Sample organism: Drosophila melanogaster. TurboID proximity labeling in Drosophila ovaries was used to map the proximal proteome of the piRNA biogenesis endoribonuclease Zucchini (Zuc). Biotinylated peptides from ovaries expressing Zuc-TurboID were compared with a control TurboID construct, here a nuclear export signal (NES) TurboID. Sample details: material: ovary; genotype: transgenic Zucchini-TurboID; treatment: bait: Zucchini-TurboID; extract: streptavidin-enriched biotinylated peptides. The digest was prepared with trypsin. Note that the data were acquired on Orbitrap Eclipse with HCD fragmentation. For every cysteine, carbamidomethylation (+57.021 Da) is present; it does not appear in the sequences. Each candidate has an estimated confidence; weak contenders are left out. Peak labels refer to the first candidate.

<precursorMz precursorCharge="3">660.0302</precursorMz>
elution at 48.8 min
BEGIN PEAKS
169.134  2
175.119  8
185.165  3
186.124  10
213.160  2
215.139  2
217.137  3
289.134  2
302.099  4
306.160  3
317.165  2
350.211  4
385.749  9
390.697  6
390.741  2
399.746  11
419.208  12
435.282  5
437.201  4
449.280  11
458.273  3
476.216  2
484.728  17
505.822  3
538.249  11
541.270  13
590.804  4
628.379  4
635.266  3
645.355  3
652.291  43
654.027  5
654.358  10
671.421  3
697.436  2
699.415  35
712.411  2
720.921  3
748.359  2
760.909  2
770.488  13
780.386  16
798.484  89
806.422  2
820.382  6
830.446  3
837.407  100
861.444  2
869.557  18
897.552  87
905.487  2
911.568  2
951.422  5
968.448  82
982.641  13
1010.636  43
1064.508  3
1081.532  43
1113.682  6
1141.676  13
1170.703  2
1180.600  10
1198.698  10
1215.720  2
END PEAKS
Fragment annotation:
mz,ion
175.119,y1
306.160,y2
437.201,y3
538.249,y4
652.291,y5
780.386,y6
390.697,y6^2
837.407,y7
419.208,y7^2
968.448,y8
484.728,y8^2
1081.532,y9
541.270,y9^2
1180.600,y10
590.804,y10^2
760.909,y14^2
458.273,b4
628.379,b6
699.415,b7
350.211,b7^2
798.484,b8
399.746,b8^2
897.552,b9
449.280,b9^2
1010.636,b10
505.822,b10^2
1141.676,b11
1198.698,b12
720.921,b14^2
289.134,y2-17
635.266,y5-17
820.382,y7-17
951.422,y8-17
476.216,y8-17^2
1064.508,y9-17
830.446,y15-17^2
390.741,b8-18^2
712.411,b14-17^2
671.421,a7
770.488,a8
869.557,a9
982.641,a10
1113.682,a11
1170.703,a12
654.027,precursor-18^3
654.358,precursor-17^3
185.165,internal-VL-28
186.124,internal-GK
213.160,internal-VL
317.165,internal-MGK
Peptide call: TSLRGLAVVLMGKNTMMR (0.99)
Mods: none
Mass error: +0.1 ppm
Intensity explained: 95%
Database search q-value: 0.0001
Organism: Drosophila melanogaster
Precursor neutral mass: 1977.069 Da